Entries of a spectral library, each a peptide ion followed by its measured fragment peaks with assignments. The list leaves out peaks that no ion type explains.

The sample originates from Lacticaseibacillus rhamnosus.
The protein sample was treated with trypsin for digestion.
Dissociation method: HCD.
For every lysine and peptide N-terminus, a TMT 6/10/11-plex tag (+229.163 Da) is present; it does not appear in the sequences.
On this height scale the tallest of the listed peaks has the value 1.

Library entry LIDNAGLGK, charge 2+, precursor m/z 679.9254
[230.1702, 1.00] whole tag
[315.2595, 0.41] a1
[343.2546, 0.86] b1
[376.2757, 0.22] y1
[428.3439, 0.09] a2
[433.2977, 0.49] y2
[456.3384, 0.44] b2
[546.3824, 0.13] y3
[571.3657, 1.00] b3
[603.4029, 0.47] y4
[670.9199, 0.16] prec-H2O²⁺
[671.4124, 0.51] prec-NH3²⁺
[674.4405, 0.23] y5
[685.4083, 0.31] b4
[728.4483, 0.12] a5
[756.4454, 0.24] b5
[788.4832, 0.84] y6
[813.4669, 0.21] b6
[898.5540, 0.07] a7
[903.5094, 0.53] y7
[926.5503, 0.18] b7
[983.5718, 0.11] b8
[1016.5956, 0.51] y8
ID confidence: near certain